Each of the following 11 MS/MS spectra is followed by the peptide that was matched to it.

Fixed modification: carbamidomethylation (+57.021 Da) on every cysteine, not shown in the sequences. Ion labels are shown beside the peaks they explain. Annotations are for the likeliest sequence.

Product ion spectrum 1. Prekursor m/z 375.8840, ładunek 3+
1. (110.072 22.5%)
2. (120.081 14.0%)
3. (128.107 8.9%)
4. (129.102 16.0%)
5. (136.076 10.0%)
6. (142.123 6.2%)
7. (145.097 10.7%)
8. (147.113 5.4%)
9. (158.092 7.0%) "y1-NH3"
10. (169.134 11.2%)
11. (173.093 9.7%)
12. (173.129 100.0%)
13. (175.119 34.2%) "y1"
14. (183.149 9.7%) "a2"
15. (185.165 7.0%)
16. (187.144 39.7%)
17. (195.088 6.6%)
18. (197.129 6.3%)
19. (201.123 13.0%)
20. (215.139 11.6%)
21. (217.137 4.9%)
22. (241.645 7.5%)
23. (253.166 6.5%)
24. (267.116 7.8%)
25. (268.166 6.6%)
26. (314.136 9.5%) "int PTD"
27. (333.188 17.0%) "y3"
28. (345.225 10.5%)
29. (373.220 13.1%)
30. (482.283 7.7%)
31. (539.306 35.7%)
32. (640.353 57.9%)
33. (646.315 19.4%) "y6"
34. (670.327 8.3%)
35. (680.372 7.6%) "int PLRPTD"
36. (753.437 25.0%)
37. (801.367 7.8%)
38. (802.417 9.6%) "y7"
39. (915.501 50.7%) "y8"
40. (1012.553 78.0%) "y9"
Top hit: LPLRPTDSAR (99%)
PTMs: none
Backbone bonds with an ion: 6 of 9
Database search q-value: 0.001
Order taken from the database: P5-D7, S8-A9

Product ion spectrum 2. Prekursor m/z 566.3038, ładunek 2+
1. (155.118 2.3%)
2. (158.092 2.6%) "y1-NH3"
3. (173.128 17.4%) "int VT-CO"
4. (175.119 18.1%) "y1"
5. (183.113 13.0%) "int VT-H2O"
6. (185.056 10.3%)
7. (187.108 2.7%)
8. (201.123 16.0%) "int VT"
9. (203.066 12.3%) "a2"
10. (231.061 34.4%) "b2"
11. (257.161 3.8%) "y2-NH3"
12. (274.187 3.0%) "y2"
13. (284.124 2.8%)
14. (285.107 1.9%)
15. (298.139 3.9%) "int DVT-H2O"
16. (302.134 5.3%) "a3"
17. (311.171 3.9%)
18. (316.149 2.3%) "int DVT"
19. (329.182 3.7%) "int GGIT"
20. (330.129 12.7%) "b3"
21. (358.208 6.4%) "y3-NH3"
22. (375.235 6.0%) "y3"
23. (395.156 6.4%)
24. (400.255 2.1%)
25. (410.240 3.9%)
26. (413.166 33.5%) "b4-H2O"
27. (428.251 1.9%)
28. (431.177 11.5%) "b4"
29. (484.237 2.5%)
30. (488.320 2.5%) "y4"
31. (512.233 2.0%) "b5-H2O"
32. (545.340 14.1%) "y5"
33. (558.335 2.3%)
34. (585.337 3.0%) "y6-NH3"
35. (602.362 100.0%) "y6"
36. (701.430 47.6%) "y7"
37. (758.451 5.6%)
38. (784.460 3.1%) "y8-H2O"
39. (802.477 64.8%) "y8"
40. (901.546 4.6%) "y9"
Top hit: DDVTVGGITVR (99%)
PTMs: none
Backbone bonds with an ion: 9 of 10
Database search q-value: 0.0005
Order taken from the database: none

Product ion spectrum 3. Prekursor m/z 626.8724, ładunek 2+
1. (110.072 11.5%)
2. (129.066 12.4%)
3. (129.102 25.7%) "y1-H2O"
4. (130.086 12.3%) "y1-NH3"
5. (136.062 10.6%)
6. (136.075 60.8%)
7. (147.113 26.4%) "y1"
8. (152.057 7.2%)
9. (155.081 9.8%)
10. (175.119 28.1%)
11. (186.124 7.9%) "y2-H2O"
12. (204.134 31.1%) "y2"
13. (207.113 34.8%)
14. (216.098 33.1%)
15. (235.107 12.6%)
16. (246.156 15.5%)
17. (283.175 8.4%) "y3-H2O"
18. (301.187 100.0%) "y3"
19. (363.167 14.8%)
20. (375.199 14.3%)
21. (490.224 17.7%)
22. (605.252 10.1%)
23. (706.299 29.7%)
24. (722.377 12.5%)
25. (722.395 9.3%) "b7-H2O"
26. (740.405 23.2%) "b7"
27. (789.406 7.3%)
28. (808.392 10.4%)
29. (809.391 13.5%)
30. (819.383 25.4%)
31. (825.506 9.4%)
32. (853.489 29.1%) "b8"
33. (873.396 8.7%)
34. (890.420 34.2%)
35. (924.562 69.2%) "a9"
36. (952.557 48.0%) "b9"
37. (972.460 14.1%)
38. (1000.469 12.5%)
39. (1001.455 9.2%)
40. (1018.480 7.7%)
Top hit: RPGLSQTLVPGK (90%)
PTMs: none
Backbone bonds with an ion: 5 of 11
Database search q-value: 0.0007
Order taken from the database: R1-T7

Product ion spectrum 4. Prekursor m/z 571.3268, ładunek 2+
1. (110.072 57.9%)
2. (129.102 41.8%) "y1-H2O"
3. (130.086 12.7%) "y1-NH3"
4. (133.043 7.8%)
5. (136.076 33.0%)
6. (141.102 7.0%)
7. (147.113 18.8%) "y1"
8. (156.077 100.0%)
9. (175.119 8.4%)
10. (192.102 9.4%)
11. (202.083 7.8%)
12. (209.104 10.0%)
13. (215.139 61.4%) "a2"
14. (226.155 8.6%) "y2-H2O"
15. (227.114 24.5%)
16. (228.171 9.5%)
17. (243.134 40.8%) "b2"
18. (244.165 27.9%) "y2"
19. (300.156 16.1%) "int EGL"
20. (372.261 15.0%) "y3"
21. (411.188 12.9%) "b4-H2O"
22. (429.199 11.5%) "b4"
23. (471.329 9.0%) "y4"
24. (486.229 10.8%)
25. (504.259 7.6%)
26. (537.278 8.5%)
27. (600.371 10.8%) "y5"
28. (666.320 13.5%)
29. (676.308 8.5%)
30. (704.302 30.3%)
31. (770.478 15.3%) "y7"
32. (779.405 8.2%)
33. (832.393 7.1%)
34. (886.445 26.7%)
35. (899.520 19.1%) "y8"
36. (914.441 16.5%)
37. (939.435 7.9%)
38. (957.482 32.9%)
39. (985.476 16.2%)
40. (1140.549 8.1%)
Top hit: LEEGLEVKPK (99%)
PTMs: none
Backbone bonds with an ion: 8 of 9
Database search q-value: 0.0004
Order taken from the database: L1-E2

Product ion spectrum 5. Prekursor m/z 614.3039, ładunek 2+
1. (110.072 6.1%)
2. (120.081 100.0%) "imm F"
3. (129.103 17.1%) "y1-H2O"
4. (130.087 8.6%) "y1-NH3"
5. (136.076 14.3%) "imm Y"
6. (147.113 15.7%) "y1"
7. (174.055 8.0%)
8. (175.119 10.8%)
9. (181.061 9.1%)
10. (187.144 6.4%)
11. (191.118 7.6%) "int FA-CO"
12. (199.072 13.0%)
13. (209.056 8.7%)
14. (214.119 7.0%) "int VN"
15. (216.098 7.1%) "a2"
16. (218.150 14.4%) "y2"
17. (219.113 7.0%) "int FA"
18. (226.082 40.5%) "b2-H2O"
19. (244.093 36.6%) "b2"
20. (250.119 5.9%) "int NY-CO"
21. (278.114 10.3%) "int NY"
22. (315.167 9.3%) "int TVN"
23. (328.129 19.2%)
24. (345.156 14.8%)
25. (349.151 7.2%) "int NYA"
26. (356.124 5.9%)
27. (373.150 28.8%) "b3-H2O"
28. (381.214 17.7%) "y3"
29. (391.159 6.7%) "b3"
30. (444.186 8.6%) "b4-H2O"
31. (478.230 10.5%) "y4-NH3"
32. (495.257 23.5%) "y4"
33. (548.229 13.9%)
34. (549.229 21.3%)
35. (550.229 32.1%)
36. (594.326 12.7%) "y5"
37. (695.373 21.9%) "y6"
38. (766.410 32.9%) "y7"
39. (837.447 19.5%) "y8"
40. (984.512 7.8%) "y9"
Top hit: ENFAATVNYAK (99%)
PTMs: none
Backbone bonds with an ion: 9 of 10
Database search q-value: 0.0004
Order taken from the database: E1-N2

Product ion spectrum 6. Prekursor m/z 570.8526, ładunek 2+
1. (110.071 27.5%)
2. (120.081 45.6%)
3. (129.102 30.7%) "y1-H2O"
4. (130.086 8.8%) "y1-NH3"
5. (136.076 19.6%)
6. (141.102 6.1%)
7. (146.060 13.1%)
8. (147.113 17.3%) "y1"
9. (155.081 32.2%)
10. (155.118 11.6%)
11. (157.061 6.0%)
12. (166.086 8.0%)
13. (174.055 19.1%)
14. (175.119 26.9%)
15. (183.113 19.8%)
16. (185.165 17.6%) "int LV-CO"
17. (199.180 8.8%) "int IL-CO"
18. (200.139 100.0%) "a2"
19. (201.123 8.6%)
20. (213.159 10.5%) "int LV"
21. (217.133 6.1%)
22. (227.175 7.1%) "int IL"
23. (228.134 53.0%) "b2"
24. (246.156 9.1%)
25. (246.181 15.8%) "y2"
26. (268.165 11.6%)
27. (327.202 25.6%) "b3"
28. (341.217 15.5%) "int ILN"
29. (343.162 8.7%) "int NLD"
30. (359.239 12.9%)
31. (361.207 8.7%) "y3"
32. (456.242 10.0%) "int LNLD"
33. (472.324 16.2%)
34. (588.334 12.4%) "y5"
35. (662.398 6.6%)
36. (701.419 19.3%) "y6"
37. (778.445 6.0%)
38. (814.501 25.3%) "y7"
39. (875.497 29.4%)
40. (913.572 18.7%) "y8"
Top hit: NLVILNLDVK (99%)
PTMs: none
Backbone bonds with an ion: 7 of 9
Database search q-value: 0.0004
Order taken from the database: N1-L2, N6-L7

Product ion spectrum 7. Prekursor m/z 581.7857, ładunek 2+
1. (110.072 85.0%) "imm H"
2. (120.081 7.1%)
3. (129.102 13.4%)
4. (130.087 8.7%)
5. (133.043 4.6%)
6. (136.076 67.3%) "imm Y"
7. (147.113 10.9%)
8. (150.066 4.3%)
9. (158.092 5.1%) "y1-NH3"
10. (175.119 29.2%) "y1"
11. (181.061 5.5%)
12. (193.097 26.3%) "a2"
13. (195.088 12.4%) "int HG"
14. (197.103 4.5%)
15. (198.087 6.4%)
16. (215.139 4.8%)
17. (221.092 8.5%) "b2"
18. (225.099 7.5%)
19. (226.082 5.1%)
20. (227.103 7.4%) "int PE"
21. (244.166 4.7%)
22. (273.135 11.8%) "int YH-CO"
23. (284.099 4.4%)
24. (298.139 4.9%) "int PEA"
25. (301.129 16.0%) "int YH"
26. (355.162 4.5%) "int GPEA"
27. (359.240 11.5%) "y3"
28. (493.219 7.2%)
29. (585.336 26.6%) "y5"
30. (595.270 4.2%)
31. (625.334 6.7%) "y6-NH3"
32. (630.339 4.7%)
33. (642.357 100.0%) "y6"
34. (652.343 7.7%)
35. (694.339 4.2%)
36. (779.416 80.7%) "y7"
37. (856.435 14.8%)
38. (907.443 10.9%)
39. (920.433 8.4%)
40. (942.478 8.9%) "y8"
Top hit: GYYHGPEAIR (99%)
PTMs: none
Backbone bonds with an ion: 6 of 9
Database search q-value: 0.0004
Order taken from the database: G1-Y2, P6-E7, A8-I9

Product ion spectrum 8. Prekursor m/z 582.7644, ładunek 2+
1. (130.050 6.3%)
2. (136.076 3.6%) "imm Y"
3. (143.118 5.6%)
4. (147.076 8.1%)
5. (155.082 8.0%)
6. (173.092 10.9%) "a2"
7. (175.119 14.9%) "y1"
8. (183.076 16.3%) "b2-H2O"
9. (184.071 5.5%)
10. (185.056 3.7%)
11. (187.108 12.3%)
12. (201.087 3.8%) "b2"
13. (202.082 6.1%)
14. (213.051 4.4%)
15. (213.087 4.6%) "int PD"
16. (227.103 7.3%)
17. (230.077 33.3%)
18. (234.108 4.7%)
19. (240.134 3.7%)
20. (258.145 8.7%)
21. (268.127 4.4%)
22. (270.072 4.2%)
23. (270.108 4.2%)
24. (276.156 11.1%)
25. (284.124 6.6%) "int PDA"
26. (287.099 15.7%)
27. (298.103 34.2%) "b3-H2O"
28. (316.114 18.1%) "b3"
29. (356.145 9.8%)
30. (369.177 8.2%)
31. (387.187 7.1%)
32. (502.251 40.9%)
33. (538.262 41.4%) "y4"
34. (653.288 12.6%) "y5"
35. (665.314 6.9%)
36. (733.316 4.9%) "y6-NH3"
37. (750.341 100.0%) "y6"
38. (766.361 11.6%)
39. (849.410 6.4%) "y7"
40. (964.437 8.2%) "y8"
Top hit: EADVPDAYER (99%)
PTMs: none
Backbone bonds with an ion: 6 of 9
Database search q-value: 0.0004
Order taken from the database: E1-A2, A7-E9

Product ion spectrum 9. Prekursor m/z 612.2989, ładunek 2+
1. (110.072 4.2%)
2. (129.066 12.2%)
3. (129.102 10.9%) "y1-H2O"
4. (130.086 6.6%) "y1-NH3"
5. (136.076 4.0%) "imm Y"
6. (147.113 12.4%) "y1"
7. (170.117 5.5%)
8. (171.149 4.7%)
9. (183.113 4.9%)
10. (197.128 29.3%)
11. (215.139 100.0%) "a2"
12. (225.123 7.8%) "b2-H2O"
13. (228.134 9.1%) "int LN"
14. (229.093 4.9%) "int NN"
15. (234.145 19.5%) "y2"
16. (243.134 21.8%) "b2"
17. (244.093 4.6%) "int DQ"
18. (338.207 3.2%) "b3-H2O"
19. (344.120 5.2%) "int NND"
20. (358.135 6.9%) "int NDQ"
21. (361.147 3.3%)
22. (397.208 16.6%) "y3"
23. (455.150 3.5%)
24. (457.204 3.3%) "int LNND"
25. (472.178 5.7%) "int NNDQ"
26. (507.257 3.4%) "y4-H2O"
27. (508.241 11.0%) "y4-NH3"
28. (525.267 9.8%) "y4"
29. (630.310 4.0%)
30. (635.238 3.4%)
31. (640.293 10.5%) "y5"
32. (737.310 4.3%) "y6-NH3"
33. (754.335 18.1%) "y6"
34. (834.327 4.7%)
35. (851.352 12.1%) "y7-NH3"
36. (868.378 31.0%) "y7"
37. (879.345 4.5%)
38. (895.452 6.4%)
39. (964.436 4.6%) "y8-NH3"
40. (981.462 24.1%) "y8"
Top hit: EILNNDQYSK (99%)
PTMs: none
Backbone bonds with an ion: 8 of 9
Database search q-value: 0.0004
Order taken from the database: E1-I2

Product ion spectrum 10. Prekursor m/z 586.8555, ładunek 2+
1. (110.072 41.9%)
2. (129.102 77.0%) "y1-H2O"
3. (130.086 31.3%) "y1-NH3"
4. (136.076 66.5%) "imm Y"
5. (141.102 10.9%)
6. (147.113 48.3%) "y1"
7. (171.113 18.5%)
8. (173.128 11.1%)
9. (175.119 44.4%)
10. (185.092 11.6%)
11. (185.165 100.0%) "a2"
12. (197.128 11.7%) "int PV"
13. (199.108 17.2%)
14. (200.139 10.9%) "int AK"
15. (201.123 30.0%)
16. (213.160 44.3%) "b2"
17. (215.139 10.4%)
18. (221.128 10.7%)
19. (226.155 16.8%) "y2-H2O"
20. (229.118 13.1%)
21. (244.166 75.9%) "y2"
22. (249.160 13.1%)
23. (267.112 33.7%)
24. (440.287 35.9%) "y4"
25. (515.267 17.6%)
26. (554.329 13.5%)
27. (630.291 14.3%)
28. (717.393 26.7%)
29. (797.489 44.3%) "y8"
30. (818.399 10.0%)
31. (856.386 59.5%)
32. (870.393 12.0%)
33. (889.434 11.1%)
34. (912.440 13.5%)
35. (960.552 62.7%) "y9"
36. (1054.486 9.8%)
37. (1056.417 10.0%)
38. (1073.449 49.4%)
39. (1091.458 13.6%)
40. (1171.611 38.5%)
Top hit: VLYGTAKPVPK (99%)
PTMs: none
Backbone bonds with an ion: 5 of 10
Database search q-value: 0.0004
Order taken from the database: V1-L2, G4-K7, P8-V9

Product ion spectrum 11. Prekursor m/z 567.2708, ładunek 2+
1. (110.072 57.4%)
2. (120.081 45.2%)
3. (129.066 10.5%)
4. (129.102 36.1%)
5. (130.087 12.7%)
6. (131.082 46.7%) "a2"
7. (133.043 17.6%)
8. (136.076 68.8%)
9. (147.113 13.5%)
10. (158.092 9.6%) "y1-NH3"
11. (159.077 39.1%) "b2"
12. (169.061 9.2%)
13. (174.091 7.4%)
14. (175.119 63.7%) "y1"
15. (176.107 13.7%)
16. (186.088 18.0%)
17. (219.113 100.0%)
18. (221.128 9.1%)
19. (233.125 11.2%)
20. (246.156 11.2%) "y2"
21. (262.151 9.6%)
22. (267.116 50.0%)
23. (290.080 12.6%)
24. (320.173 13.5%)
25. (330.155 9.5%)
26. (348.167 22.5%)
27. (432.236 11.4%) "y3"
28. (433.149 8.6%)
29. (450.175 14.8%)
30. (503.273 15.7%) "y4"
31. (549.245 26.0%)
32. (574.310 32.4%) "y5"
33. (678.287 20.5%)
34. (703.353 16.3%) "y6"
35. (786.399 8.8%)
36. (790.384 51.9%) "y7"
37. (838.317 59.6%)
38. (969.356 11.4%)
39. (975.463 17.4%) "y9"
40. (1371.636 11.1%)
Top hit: SAGQSEAAWAR (99%)
PTMs: none
Backbone bonds with an ion: 8 of 10
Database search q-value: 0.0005
Order taken from the database: S1-A2, G3-Q4

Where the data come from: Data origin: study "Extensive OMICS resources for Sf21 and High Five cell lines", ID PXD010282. Species listed for the study: Spodoptera frugiperda and Trichoplusia ni. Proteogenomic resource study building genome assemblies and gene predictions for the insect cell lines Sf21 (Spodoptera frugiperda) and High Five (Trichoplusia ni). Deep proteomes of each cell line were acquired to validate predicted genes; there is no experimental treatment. Protease: trypsin. Fragment m/z values are singly charged equivalents where a charge could be assigned, and as recorded otherwise.